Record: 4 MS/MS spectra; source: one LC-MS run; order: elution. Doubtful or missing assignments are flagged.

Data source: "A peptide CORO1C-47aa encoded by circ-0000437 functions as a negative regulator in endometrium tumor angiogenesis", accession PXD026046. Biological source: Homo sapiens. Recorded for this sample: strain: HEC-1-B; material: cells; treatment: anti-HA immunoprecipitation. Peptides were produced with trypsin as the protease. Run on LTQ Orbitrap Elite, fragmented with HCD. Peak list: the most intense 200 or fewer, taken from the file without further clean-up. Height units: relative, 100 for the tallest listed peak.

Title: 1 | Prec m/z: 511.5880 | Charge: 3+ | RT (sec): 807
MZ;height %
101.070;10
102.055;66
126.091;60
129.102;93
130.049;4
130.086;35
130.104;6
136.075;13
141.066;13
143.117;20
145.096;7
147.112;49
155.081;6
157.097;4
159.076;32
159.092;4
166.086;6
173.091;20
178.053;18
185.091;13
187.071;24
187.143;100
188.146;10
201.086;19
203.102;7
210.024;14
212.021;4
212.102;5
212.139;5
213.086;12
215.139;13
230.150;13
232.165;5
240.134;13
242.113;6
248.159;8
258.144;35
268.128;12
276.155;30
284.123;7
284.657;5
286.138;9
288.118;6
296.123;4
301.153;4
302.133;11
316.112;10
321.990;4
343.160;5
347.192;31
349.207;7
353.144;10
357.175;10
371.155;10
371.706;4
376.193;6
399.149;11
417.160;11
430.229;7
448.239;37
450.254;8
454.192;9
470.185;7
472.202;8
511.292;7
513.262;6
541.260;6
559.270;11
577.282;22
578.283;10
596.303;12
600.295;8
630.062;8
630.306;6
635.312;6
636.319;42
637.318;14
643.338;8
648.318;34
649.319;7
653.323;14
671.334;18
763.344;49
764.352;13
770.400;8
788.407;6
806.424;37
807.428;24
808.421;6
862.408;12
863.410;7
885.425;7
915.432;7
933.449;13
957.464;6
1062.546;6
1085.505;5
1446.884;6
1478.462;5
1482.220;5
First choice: GETT[Dehydrated]TKAVDAETAEK
How sure: favoured
Other possibilities: GETTT[Dehydrated]KAVDAETAEK [outside chance]; GET[Dehydrated]TTKAVDAETAEK [outside chance]
Measured neutral mass: 1531.742 Da
Assignments for the first candidate:
immonium E	102.055
y1-H2O	129.102
y1-NH3	130.086
y1-H2O iso1	130.104
y1	147.112
a2	159.076
b2	187.071
y2-H2O	258.144
TT[Dehydrated]T-H2O internal	268.128
y2	276.155
AET-H2O internal	284.123
TT[Dehydrated]T internal	286.138
b3	288.118
AET internal	302.133
DAE internal	316.112
a4	343.160
y3	347.192
b4-H2O	353.144
AVDA internal	357.175
b4	371.155
DAET internal	417.160
y4-H2O	430.229
y4	448.239
b5-H2O	454.192
b5	472.202
y5-H2O	559.270
y5	577.282
y5 iso1	578.283
b6	600.295
y6-H2O	630.306
a7	643.338
y6	648.318
y6 iso1	649.319
b7-H2O	653.323
b7	671.334
y7	763.344
y7 iso1	764.352
b8	770.400
y8	862.408
y8 iso1	863.410
b9	885.425
y9-H2O	915.432
y9	933.449
b11	1085.505

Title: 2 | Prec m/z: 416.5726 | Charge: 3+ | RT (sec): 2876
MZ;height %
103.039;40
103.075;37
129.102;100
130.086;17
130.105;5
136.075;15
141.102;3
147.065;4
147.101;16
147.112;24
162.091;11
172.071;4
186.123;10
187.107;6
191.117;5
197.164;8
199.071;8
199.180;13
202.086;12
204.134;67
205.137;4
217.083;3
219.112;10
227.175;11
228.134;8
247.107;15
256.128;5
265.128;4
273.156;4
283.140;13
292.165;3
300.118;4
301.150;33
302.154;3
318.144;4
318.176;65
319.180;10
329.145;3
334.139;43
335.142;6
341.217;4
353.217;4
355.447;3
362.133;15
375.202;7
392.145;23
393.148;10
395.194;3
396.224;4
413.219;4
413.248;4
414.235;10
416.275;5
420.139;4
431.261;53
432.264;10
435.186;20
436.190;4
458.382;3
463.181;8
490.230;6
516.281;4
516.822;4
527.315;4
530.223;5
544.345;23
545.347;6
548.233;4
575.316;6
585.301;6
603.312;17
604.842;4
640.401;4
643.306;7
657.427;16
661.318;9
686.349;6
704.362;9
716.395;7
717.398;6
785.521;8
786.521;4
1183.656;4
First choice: TD[Dehydrated]TYKLILNGK
How sure: outside chance
Other possibilities: TDT[Dehydrated]YKLILNGK [outside chance]; T[Dehydrated]DTYKLILNGK [outside chance]
Measured neutral mass: 1246.696 Da
Assignments for the first candidate:
y1-H2O	129.102
y1-NH3	130.086
y1-H2O iso1	130.105
immonium Y	136.075
y1	147.112
y2-H2O	186.123
y2-NH3	187.107
b2	199.071
y2	204.134
y2 iso1	205.137
b3	300.118
y3-NH3	301.150
y3-NH3 iso1	302.154
y3	318.176
y3 iso1	319.180
ILN internal	341.217
D[Dehydrated]TY internal	362.133
y4-H2O	413.248
y4-NH3	414.235
y4	431.261
y4 iso1	432.264
a4	435.186
a4 iso1	436.190
b4	463.181
D[Dehydrated]TYK internal	490.230
y5-NH3	527.315
y5	544.345
y5 iso1	545.347
y6-NH3	640.401
y6	657.427
b6-H2O	686.349
b6	704.362
y7	785.521
y7 iso1	786.521

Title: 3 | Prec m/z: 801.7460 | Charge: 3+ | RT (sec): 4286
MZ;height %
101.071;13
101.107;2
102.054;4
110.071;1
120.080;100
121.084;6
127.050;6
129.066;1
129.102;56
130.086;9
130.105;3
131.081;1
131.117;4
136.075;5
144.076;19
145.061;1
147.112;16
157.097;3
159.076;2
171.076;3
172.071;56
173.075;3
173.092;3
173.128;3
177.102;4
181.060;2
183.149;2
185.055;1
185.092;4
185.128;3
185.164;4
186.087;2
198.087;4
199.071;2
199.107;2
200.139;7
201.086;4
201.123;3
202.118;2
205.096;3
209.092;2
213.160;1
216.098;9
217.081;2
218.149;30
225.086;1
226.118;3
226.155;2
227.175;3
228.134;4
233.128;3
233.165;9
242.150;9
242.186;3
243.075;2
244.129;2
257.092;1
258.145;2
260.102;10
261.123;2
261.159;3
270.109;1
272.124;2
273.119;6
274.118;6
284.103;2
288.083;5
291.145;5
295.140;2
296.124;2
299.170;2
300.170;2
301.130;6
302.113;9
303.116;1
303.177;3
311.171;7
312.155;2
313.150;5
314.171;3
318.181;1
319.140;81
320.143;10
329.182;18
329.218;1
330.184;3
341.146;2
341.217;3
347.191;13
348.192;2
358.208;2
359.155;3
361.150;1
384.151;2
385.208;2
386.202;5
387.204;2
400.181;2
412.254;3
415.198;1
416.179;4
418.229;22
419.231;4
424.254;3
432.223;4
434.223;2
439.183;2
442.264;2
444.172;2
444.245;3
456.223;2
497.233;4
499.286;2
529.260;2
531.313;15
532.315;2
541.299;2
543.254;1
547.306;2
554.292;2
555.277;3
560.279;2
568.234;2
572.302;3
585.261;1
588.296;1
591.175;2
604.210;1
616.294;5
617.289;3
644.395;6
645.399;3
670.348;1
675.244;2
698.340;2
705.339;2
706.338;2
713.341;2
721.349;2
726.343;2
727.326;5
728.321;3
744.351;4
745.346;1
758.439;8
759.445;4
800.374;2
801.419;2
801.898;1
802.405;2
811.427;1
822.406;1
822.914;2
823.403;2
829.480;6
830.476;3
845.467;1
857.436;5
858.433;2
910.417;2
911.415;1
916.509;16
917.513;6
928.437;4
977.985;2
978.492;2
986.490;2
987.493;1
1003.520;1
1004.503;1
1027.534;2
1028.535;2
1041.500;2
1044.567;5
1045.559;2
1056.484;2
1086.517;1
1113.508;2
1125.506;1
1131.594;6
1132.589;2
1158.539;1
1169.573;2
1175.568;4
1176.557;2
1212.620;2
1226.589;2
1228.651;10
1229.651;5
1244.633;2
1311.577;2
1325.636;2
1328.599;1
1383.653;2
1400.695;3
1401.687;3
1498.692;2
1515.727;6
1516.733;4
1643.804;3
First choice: NGFIQSLKDD[Carbamidomethyl]PSQSANLLAEAK
How sure: favoured
Other possibilities: NGFIQSLKD[Carbamidomethyl]DPSQSANLLAEAK [outside chance]
Measured neutral mass: 2402.216 Da
Assignments for the first candidate:
immonium Q	101.071
immonium K	101.107
immonium E	102.054
immonium F	120.080
immonium F iso1	121.084
y1-H2O	129.102
y1-NH3	130.086
y1-H2O iso1	130.105
SA-CO internal	131.081
a2	144.076
y1	147.112
PS-CO internal	157.097
SA internal	159.076
b2	172.071
b2 iso1	173.075
AE-CO internal	173.092
GF-CO internal	177.102
PS internal	185.092
LA internal	185.128
AN internal	186.087
QS-H2O internal	198.087
y2-H2O	200.139
AE internal	201.086
y2-NH3	201.123
GF internal	205.096
QS internal	216.098
y2	218.149
LL internal	227.175
NL internal	228.134
FI-CO internal	233.165
IQ internal	242.150
LK internal	242.186
KD internal	244.129
FI internal	261.159
D[Carbamidomethyl]P internal	270.109
AEA internal	272.124
SAN internal	273.119
DD[Carbamidomethyl] internal	288.083
a3	291.145
PSQ-H2O internal	295.140
ANL internal	299.170
b3-H2O	301.130
b3-NH3	302.113
b3-NH3 iso1	303.116
PSQ internal	313.150
LAE internal	314.171
GFI internal	318.181
b3	319.140
b3 iso1	320.143
y3-H2O	329.182
SLK internal	329.218
y3-H2O iso1	330.184
NLL internal	341.217
y3	347.191
y3 iso1	348.192
LAEA internal	385.208
SANL internal	386.202
SANL internal iso1	387.204
PSQS internal	400.181
ANLL internal	412.254
b4-NH3	415.198
KDD[Carbamidomethyl] internal	416.179
y4	418.229
y4 iso1	419.231
b4	432.223
IQSL internal	442.264
SLKD internal	444.245
LKDD[Carbamidomethyl] internal	529.260
y5	531.313
y5 iso1	532.315
b5-NH3	543.254
b5	560.279
PSQSAN internal	585.261
y6	644.395
y6 iso1	645.399
b13²⁺	744.351
y7	758.439
y7 iso1	759.445
y15²⁺	822.406
y15²⁺ iso1	822.914
y8	829.480
y8 iso1	830.476
y9	916.509
y9 iso1	917.513
b17-NH3²⁺	928.437
y18-NH3²⁺	977.985
y18-NH3²⁺ iso1	978.492
b9	1003.520
y10-NH3	1027.534
y10-NH3 iso1	1028.535
y10	1044.567
y11	1131.594
y11 iso1	1132.589
b10-NH3	1158.539
b10	1175.568
y12	1228.651
y12 iso1	1229.651
y13	1400.695
y13 iso1	1401.687
y14-NH3	1498.692
y14	1515.727
y14 iso1	1516.733

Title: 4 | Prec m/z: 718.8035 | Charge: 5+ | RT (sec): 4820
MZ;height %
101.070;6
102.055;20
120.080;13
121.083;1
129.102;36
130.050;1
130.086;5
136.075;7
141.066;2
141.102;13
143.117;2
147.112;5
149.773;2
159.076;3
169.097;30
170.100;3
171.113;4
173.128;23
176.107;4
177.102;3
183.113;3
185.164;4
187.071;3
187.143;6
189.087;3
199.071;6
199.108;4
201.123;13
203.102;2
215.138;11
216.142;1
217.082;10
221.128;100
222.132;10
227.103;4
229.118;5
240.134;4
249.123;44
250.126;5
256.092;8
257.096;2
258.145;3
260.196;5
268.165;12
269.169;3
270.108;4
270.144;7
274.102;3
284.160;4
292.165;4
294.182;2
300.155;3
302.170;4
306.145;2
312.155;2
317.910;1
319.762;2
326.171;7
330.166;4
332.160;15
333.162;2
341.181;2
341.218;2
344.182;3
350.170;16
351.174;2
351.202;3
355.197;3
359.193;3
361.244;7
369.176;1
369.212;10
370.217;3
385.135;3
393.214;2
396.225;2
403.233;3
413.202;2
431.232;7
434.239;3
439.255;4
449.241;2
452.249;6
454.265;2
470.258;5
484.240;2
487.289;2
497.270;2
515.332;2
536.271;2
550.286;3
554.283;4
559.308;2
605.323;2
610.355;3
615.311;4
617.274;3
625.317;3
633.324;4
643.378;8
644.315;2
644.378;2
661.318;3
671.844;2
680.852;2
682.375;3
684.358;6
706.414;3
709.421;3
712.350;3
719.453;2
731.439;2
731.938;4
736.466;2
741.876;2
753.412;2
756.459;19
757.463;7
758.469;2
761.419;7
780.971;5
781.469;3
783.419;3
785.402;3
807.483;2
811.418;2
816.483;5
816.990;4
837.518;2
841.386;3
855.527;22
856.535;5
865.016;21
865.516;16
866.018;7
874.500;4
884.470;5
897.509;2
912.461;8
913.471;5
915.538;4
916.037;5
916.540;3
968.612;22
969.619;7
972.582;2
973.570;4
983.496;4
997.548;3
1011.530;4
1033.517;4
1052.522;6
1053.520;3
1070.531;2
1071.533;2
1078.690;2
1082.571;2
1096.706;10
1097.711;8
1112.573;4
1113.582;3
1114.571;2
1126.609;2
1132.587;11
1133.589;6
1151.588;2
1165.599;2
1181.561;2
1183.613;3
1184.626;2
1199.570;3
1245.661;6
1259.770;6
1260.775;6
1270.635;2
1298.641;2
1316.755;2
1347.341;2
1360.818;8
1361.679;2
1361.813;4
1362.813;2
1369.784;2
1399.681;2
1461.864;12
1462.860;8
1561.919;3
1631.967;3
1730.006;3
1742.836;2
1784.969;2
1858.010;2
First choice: TFTVTEKPEVIDASELTPAVTTYKLVIN[Ammonia-loss]GKTLK
How sure: favoured
Measured neutral mass: 3588.981 Da
Assignments:
immonium E	102.055
immonium F	120.080
immonium F iso1	121.083
y1-H2O	129.102
y1-NH3	130.086
immonium Y	136.075
AS-H2O internal	141.066
PA-CO internal	141.102
AV-CO internal	143.117
y1	147.112
AS internal	159.076
PA internal	169.097
PA internal iso1	170.100
AV internal	171.113
TV-CO internal	173.128
TV-H2O internal	183.113
DA internal	187.071
LT-CO internal	187.143
SE-CO internal	189.087
SE-H2O internal	199.071
TP internal	199.108
TV internal	201.123
TT internal	203.102
LT internal	215.138
LT internal iso1	216.142
SE internal	217.082
a2	221.128
a2 iso1	222.132
PE internal	227.103
EV internal	229.118
EK-H2O internal	240.134
b2	249.123
b2 iso1	250.126
DAS-H2O internal	256.092
DAS-H2O internal iso1	257.096
EK internal	258.145
y2	260.196
PAV internal	268.165
PAV internal iso1	269.169
TPA internal	270.144
DAS internal	274.102
TVT-H2O internal	284.160
YK internal	292.165
IDA internal	300.155
TVT internal	302.170
VTE-H2O internal	312.155
PEV internal	326.171
VTE internal	330.166
b3-H2O	332.160
b3-H2O iso1	333.162
TEK-H2O internal	341.181
ELT internal	344.182
b3	350.170
b3 iso1	351.174
EKP internal	355.197
TEK internal	359.193
y3	361.244
TPAV internal	369.212
TPAV internal iso1	370.217
TYK internal	393.214
IN[Ammonia-loss]GK internal	396.225
b4-H2O	431.232
PEVI internal	439.255
b4	449.241
KPEV internal	454.265
PAVTT internal	470.258
EKPE internal	484.240
b5	550.286
PEVID internal	554.283
PEVIDA internal	625.317
PAVTTY internal	633.324
y6	643.378
y6 iso1	644.378
b6-H2O	661.318
b12-H2O²⁺	671.844
b12²⁺	680.852
y13²⁺	731.439
y7	756.459
y7 iso1	757.463
y7 iso2	758.469
y14²⁺	780.971
y14²⁺ iso1	781.469
y15-H2O²⁺	807.483
y15²⁺	816.483
y15²⁺ iso1	816.990
y8-H2O	837.518
y8	855.527
y8 iso1	856.535
y16²⁺	865.016
y16²⁺ iso1	865.516
y16²⁺ iso2	866.018
y17²⁺	915.538
y17²⁺ iso1	916.037
y17²⁺ iso2	916.540
y9	968.612
y9 iso1	969.619
b9	1033.517
y10-H2O	1078.690
y10	1096.706
y10 iso1	1097.711
b10-H2O	1114.571
b10	1132.587
b10 iso1	1133.589
b11	1245.661
y11	1259.770
y11 iso1	1260.775
y12	1360.818
y12 iso1	1361.813
y12 iso2	1362.813
y13	1461.864
y13 iso1	1462.860
y15	1631.967